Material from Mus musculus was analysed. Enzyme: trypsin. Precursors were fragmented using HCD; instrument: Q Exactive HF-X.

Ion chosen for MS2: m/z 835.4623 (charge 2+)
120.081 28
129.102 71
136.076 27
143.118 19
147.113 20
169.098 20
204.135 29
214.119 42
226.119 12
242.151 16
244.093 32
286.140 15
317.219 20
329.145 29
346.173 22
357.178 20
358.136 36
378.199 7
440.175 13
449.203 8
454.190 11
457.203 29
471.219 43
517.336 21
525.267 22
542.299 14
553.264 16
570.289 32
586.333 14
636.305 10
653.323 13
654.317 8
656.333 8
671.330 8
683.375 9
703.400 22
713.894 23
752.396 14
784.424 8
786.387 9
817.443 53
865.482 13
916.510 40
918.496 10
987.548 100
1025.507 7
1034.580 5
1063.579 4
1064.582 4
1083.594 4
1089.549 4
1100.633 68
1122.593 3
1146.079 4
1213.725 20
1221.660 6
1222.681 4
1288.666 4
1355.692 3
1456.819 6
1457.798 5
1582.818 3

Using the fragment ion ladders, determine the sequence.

With a charge of 2+, the precursor at m/z 835.4623 amounts to 1668.910 Da as a neutral molecule.

From the C-terminus, the y series, with water plus one proton (19.018) as its origin:
y1 147.113: +128.095 = K
y2 204.135: +57.022 = G
y3 317.219: +113.084 = L/I
y5 517.336: +200.117 = a gap, perhaps L/I + S, or T + V
y? 703.400: +186.064 = a gap, perhaps W, or A + D, or E + G
y? 817.443: +114.043 = N
y? 916.510: +99.067 = V
y? 987.548: +71.038 = A
y? 1100.633: +113.085 = L/I
y? 1213.725: +113.092 = L/I
From the last y ion up to MH+: 456.19 = an unresolved gap

Starting from a proton (1.007), the b series reads from the N-terminus:
b2 214.119: +213.112 = a gap, perhaps G + R, or N + V
b3 329.145: +115.026 = D
b4 457.203: +128.058 = Q
b5 570.289: +113.086 = L/I
b6 683.375: +113.086 = L/I

Putting the steps together: [213.112 Da]DQLLAVN[186.064 Da][200.117 Da]LGK. This is not a full sequence. I and L are not distinguished.

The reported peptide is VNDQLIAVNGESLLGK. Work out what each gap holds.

Gap 213.112 -> VN (213.111)
Gap 186.064 -> GE (186.064)
Gap 200.117 -> SL (200.116)
Calculated mass 1668.905 Da; observed 1668.910 Da.

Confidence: confident
Annotated peaks:
129.102,y1-H2O
147.113,y1
204.135,y2
214.119,b2
242.151,int QL
244.093,int DQ
317.219,y3
329.145,b3
357.178,int DQL
358.136,int NDQ
440.175,b4-NH3
457.203,b4
471.219,int NDQL
517.336,y5
553.264,b5-NH3
570.289,b5
683.375,b6
703.400,y7
817.443,y8
916.510,y9
987.548,y10
1100.633,y11
1213.725,y12